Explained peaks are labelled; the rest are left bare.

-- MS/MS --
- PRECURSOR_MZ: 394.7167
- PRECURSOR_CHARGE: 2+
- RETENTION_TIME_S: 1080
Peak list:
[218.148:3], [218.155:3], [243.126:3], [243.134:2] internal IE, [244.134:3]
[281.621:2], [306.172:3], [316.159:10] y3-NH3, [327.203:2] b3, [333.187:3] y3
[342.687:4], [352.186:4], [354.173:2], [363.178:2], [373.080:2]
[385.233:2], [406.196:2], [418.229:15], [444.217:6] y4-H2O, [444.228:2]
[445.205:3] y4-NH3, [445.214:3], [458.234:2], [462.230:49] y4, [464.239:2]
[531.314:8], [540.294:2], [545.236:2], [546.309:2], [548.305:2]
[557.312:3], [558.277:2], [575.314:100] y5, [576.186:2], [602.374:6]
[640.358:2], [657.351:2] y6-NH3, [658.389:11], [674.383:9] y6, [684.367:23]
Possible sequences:
* NVIESAR: 95%
Modified residues: none | Elemental formula: C32H57N11O12 | Theoretical neutral mass: 787.4188 Da | Mass error: +0.0 ppm | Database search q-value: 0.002 | Protein match: Transcription regulator TrmB N-terminal domain-containing protein (NEF87_001274, A0ABY6HQY6) | Observed mass: 787.419 Da | Residues the ladder does not order: S5-R7

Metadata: Biological source: Candidatus Lokiarchaeum ossiferum. Recorded for this sample: material: formaldehyde-crosslinked cell lysate; treatment: anti-Lokiactin antibody pull-down; extract: immunoprecipitation, on-bead digest. The protease here was trypsin. Tandem mass spectra were obtained on timsTOF HT.